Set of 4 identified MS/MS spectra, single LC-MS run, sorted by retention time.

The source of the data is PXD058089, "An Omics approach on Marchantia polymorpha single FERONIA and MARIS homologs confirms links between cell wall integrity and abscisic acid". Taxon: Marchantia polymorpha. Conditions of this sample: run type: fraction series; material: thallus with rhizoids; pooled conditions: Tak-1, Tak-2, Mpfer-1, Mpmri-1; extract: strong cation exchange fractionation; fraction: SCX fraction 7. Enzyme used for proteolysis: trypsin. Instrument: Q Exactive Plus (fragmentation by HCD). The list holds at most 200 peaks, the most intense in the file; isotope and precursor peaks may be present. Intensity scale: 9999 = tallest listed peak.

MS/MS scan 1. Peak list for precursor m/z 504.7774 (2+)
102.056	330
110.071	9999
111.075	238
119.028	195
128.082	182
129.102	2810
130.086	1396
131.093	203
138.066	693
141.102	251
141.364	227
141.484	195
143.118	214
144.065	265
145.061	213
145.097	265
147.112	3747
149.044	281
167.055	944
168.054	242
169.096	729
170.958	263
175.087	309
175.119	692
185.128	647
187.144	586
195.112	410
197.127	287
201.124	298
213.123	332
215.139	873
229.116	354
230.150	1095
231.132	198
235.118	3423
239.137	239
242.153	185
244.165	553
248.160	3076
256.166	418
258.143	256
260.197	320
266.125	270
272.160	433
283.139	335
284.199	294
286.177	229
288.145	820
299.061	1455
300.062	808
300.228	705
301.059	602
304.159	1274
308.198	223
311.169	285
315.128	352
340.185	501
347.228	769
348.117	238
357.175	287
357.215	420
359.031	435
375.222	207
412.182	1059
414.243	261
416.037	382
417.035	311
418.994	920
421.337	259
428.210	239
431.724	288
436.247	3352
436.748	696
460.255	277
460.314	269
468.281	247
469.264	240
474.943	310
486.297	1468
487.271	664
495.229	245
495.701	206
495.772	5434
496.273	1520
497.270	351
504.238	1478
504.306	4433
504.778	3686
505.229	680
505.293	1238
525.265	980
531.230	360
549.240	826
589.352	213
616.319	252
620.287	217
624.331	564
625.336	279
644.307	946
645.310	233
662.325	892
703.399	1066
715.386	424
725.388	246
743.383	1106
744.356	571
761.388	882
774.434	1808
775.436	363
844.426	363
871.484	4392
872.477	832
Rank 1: HPANEIVTK - 99%
Precursor error: +0.3 ppm; Protein: non-specific serine/threonine protein kinase (AXG93_620s1200, A0A176VS54); Observed mass: 1007.540 Da; Order not shown by the fragments: none
Peak assignments:
102.06	imm. E
110.07	imm. H
111.08	imm. H 13C
129.10	y1-H2O
130.09	y1-NH3
141.10	int. PA-CO
147.11	y1
169.10	int. PA
201.12	int. VT
230.15	y2-H2O
231.13	y2-NH3
235.12	b2
248.16	y2
283.14	int. PAN
286.18	y5-H2O²⁺
288.15	b3-H2O
315.13	int. ANE
347.23	y3
357.18	int. NEI
412.18	int. PANE
428.21	int. ANEI
431.72	b8²⁺
436.25	y8²⁺
436.75	y8²⁺ 13C
460.31	y4
495.77	precursor-H2O²⁺
496.27	precursor-H2O²⁺ 13C
504.78	precursor²⁺
525.27	int. PANEI
531.23	b5-H2O
549.24	b5
589.35	y5
624.33	int. PANEIV
625.34	int. PANEIV 13C
644.31	b6-H2O
645.31	b6-H2O 13C
662.33	b6
703.40	y6
743.38	b7-H2O
761.39	b7
774.43	y7
775.44	y7 13C
844.43	b8-H2O
871.48	y8

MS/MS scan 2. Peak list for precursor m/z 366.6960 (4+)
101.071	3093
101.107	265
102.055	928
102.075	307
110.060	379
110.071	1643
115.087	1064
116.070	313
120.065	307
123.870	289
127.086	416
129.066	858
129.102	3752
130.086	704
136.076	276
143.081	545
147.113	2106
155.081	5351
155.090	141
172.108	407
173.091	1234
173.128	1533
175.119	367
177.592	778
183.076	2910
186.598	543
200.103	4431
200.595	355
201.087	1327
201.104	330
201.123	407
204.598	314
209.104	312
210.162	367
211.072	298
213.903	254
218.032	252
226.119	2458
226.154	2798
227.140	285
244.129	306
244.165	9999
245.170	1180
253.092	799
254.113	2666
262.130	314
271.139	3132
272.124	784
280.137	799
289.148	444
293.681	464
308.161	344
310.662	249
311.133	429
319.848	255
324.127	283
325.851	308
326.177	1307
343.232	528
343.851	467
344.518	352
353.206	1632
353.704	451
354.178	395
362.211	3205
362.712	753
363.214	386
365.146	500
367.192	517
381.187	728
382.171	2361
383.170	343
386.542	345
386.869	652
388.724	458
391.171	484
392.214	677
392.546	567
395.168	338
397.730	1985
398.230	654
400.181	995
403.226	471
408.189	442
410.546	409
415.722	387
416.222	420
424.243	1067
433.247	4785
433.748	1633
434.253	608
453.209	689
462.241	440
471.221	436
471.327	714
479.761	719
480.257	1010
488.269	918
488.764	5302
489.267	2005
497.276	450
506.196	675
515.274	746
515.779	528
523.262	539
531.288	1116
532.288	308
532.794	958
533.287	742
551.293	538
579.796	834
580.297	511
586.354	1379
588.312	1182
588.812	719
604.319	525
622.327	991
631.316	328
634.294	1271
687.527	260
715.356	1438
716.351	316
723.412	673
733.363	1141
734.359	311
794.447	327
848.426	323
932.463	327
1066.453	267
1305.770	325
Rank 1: EAAQAQAAHDKVPK - 99%
Precursor error: +1.4 ppm; Protein: Protein SPIRAL1-like 1 (Mp_4g11160, A0AAF6B8Q2); Observed mass: 1462.755 Da; Order not shown by the fragments: E1-A2
Peak assignments:
101.07	imm. Q
101.11	imm. K
102.06	a1
102.08	imm. Q 13C
110.07	imm. H
115.09	int. AA-CO
129.10	y1-H2O
130.09	y1-NH3
143.08	int. AA
147.11	y1
172.11	int. AQ-CO
173.09	a2
183.08	b2-H2O
200.10	int. AQ
201.09	b2
201.10	int. AQ 13C
209.10	int. AH
226.15	y2-H2O
227.14	y2-NH3
244.13	a3
244.17	y2
245.17	y2 13C
253.09	int. HD
254.11	b3-H2O
271.14	int. AAQ
272.12	b3
293.68	y5²⁺
324.13	int. AHD
343.23	y3
353.21	y6-H2O²⁺
362.21	y6²⁺
362.71	y6²⁺ 13C
363.21	y6²⁺ 13C2
381.19	int. HDK
382.17	b4-H2O
388.72	y7-H2O²⁺
395.17	int. AAHD
397.73	y7²⁺
398.23	y7²⁺ 13C
400.18	b4
424.24	y8-H2O²⁺
433.25	y8²⁺
433.75	y8²⁺ 13C
434.25	y8²⁺ 13C2
453.21	b5-H2O
471.22	b5
471.33	y4
480.26	int. HDKV
488.27	y9-H2O²⁺
488.76	y9-NH3²⁺
489.27	y9-NH3²⁺ 13C
497.28	y9²⁺
532.79	y10²⁺
586.35	y5
588.31	y11-NH3²⁺
588.81	y11-NH3²⁺ 13C
723.41	y6
794.45	y7

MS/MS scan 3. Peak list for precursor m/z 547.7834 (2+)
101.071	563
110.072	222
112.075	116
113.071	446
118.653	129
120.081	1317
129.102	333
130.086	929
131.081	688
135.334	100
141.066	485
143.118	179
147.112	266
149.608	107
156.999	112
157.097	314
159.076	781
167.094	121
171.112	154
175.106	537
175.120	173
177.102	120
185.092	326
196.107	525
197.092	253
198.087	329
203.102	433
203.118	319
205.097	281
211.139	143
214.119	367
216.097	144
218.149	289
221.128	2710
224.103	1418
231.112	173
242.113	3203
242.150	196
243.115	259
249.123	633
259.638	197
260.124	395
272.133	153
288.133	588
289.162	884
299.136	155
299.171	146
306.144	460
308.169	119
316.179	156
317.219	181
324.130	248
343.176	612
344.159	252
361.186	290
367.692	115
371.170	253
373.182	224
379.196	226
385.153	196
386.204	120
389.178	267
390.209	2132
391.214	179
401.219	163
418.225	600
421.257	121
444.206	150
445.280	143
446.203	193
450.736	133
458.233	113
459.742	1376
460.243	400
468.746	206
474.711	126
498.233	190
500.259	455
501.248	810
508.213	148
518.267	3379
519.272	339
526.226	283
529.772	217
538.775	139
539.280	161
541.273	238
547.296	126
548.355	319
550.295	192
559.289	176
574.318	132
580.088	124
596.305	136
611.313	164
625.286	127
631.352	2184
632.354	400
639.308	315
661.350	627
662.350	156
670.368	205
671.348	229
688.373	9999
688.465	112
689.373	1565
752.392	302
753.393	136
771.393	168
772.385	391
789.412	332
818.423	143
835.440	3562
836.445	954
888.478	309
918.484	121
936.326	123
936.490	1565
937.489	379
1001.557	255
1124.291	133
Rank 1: GTTFGLQTGGR - 99%
Precursor error: +0.6 ppm; Protein: coproporphyrinogen oxidase (AXG93_1615s1590, A0A176VWI0); Observed mass: 1093.552 Da; Order not shown by the fragments: G1-T2
Peak assignments:
101.07	imm. Q
120.08	imm. F
131.08	a2
141.07	b2-H2O
143.12	int. GL-CO
159.08	b2
171.11	int. GL
175.12	y1
177.10	int. FG-CO
198.09	int. TGG-H2O
205.10	int. FG
216.10	int. TGG
221.13	int. TF-CO
231.11	int. TF-H2O
242.11	b3-H2O
242.15	int. LQ
243.12	b3-H2O 13C
249.12	int. TF
259.64	y5²⁺
260.12	b3
272.13	y3-NH3
288.13	int. TFG-H2O
289.16	y3
299.17	int. GLQ
306.14	int. TFG
316.18	y6²⁺
344.16	int. QTGG
373.18	y4-NH3
389.18	b4-H2O
390.21	y4
391.21	y4 13C
418.23	y8²⁺
446.20	b5-H2O
459.74	y9-H2O²⁺
460.24	y9-H2O²⁺ 13C
468.75	y9²⁺
500.26	y5-H2O
518.27	y5
519.27	y5 13C
538.78	precursor-H2O²⁺
539.28	precursor-H2O²⁺ 13C
559.29	b6-H2O
631.35	y6
632.35	y6 13C
670.37	y7-H2O
671.35	y7-NH3
688.37	y7
689.37	y7 13C
835.44	y8
836.45	y8 13C
918.48	y9-H2O
936.49	y9
937.49	y9 13C
Likely also present: TTEGHLLVQSEQVAK, charge 3, m/z 547.29; its peaks: y1 147.11, b2 203.10, y2 218.15, y3 317.22, y4 445.28, b5 526.23, y5 574.32, b6 639.31, y6 661.35, b7 752.39, y7 789.41, y8 888.48, y9 1001.56

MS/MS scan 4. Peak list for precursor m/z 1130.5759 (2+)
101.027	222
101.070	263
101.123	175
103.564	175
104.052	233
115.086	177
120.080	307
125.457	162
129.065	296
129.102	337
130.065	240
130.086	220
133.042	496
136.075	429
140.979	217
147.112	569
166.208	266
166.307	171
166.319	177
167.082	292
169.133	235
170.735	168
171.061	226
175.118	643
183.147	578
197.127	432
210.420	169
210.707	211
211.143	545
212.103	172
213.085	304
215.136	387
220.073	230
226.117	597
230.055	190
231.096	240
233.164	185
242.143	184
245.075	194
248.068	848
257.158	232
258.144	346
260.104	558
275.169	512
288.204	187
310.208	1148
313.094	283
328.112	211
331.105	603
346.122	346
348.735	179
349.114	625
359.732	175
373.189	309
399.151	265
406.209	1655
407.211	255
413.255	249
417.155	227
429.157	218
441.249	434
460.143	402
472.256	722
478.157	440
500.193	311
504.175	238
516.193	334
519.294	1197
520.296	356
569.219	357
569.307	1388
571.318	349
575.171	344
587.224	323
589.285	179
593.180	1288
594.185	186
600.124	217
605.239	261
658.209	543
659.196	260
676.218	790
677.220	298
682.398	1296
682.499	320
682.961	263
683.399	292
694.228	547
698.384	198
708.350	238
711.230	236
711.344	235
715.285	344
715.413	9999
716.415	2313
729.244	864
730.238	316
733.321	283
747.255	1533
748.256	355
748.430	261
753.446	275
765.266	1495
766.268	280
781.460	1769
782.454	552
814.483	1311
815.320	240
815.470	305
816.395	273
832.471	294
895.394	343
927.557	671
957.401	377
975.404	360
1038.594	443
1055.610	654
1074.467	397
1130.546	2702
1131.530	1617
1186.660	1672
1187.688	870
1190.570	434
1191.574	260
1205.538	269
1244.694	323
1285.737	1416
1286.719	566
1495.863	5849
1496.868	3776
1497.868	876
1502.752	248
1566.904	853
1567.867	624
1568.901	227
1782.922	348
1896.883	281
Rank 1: C(cam)STEDTAPIVMQLVPVIMQK - 99%
Precursor error: +2.6 ppm; Protein: Importin N-terminal domain-containing protein (AXG93_369s1380, A0A176VSM4); Observed mass: 2259.137 Da; Order not shown by the fragments: C1-S2, P8-I9, P15-V16
Peak assignments:
101.07	imm. Q
104.05	imm. M
129.10	y1-H2O
130.09	y1-NH3
133.04	a1
147.11	y1
169.13	int. VP-CO
183.15	int. PI-CO
197.13	int. VP
211.14	int. PI
213.09	int. TE-H2O
220.07	a2
230.06	b2-H2O
231.10	int. TE
245.08	int. ED
248.07	b2
257.16	y2-H2O
258.14	y2-NH3
260.10	int. MQ
275.17	y2
310.21	int. PIV
328.11	int. TED-H2O
331.11	b3-H2O
346.12	int. TED
349.11	b3
373.19	int. MQL
406.21	y3
407.21	y3 13C
441.25	int. PIVM
460.14	b4-H2O
472.26	int. IVMQ
478.16	b4
519.29	y4
520.30	y4 13C
569.31	int. PIVMQ
575.17	b5-H2O
593.18	b5
594.19	b5 13C
676.22	b6-H2O
677.22	b6-H2O 13C
694.23	b6
698.38	y6-NH3
715.41	y6
716.42	y6 13C
747.26	b7-H2O
748.26	b7-H2O 13C
748.43	y13²⁺
765.27	b7
766.27	b7 13C
814.48	y7
927.56	y8
957.40	b9-H2O
975.40	b9
1038.59	y9-NH3
1055.61	y9
1074.47	b10
1186.66	y10
1285.74	y11
1495.86	y13
1496.87	y13 13C
1497.87	y13 13C2
1566.90	y14